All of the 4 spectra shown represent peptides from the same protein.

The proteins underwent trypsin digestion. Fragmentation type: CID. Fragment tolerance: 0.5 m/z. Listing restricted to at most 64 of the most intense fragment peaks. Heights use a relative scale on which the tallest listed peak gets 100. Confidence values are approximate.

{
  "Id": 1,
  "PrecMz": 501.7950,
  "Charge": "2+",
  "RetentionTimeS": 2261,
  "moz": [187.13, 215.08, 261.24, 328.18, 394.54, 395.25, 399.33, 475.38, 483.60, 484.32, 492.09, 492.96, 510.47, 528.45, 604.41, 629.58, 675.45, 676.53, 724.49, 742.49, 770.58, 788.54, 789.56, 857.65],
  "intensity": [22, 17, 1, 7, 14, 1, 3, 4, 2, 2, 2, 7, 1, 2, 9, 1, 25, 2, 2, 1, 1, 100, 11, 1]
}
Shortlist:
1) TILAETINK (confidence 99%)
Annotated peaks: 187.13 a2; 215.08 b2; 261.24 y2; 328.18 b3; 399.33 b4; 475.38 y4; 492.96 precursor-H2O++; 604.41 y5; 675.45 y6; 676.53 y6 13C; 724.49 b7-H2O; 742.49 b7; 788.54 y7; 789.56 y7 13C

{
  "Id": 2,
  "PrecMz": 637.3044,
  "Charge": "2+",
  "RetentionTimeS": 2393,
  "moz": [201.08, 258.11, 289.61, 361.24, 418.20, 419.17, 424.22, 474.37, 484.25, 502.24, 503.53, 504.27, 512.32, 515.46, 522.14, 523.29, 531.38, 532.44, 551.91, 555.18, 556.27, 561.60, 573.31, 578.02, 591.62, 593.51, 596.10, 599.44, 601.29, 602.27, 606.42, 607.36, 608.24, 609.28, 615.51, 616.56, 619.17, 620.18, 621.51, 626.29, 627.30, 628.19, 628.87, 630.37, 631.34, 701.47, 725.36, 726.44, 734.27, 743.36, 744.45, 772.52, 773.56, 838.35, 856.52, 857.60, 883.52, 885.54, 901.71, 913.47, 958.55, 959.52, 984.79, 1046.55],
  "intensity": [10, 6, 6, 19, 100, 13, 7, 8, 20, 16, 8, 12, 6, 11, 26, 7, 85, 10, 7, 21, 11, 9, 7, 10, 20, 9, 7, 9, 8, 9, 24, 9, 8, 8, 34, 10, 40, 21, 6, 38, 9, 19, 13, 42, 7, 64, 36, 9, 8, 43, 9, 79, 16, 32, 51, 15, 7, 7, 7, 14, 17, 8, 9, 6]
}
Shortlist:
1) EDAGEAAVLGADR (confidence 99%)
Annotated peaks: 361.24 y3; 418.20 y4; 419.17 y4 13C; 484.25 b5-H2O; 502.24 b5; 515.46 y11++; 531.38 y5; 532.44 y5 13C; 555.18 b6-H2O; 573.31 b6; 626.29 b7-H2O; 627.30 b7-H2O 13C; 630.37 y6; 631.34 y6 13C; 701.47 y7; 725.36 b8-H2O; 726.44 b8-H2O 13C; 743.36 b8; 744.45 b8 13C; 772.52 y8; 773.56 y8 13C; 838.35 b9-H2O; 856.52 b9; 857.60 b9 13C; 883.52 y9-H2O; 885.54 a10; 913.47 b10; 958.55 y10; 959.52 y10 13C

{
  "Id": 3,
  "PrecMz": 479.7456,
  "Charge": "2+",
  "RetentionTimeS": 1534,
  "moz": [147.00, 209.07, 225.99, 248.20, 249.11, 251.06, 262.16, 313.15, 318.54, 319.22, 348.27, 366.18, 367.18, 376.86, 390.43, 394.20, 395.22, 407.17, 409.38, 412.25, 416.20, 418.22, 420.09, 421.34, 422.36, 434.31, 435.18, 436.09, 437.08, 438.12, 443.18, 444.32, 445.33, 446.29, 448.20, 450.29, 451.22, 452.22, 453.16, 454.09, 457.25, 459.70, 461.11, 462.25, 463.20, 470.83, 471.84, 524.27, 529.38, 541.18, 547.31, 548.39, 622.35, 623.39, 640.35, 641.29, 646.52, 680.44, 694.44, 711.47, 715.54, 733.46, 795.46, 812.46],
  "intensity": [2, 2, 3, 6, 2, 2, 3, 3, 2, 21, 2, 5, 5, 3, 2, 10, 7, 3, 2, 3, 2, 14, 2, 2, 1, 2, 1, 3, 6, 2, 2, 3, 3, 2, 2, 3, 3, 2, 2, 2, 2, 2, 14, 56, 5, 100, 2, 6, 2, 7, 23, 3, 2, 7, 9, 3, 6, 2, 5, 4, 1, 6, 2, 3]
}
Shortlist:
1) [Gln->pyro-Glu]-QNSVEVATK (confidence 99%)
Annotated peaks: 225.99 b2; 248.20 y2; 313.15 b3; 319.22 y3; 394.20 b4-H2O; 412.25 b4; 418.22 y4; 470.83 precursor-H2O++; 524.27 b5-NH3; 541.18 b5; 547.31 y5; 548.39 y5 13C; 622.35 b6-H2O; 623.39 b6-NH3; 640.35 b6; 641.29 b6 13C; 646.52 y6; 694.44 b7-NH3; 711.47 b7; 733.46 y7; 795.46 b8-NH3; 812.46 b8

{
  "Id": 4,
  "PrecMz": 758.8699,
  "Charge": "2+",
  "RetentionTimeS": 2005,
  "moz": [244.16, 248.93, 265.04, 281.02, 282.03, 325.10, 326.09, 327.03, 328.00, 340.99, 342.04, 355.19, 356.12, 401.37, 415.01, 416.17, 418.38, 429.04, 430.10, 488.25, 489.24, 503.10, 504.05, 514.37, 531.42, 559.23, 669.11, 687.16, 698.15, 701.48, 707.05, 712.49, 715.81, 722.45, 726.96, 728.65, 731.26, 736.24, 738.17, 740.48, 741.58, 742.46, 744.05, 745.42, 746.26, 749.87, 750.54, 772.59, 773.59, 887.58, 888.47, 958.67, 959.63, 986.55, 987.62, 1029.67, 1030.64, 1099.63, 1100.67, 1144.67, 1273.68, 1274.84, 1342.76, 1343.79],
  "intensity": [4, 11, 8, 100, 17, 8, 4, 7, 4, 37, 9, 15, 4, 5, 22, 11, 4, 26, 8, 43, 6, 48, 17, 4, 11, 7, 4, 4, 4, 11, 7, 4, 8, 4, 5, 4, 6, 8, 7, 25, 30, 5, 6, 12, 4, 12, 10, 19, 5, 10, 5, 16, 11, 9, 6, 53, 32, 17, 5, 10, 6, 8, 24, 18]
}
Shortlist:
1) SREDAGEAAVLGADR (confidence 99%)
Annotated peaks: 244.16 b2; 355.19 b3-H2O; 356.12 b3-H2O 13C; 401.37 y4-NH3; 418.38 y4; 488.25 b4; 489.24 b4 13C; 514.37 y5-NH3; 531.42 y5; 559.23 b5; 701.48 y7; 745.42 b7; 746.26 b7 13C; 749.87 precursor-H2O++; 772.59 y8; 773.59 y8 13C; 887.58 b9; 888.47 b9 13C; 958.67 y10; 959.63 y10 13C; 986.55 b10; 987.62 b10 13C; 1029.67 y11; 1030.64 y11 13C; 1099.63 b11; 1100.67 b11 13C; 1144.67 y12; 1273.68 y13; 1342.76 b14; 1343.79 b14 13C

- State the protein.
  LPXTG-motif cell wall anchor domain-containing protein (SAMN02745229_03947, A0A1M6FNZ2, Butyrivibrio fibrisolvens).

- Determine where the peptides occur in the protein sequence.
  SREDAGEAAVLGADR (42-56), EDAGEAAVLGADR (44-56), QNSVEVATK (58-66), TILAETINK (81-89).

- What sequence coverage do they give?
  covered=33; length=246 residues; coverage=13%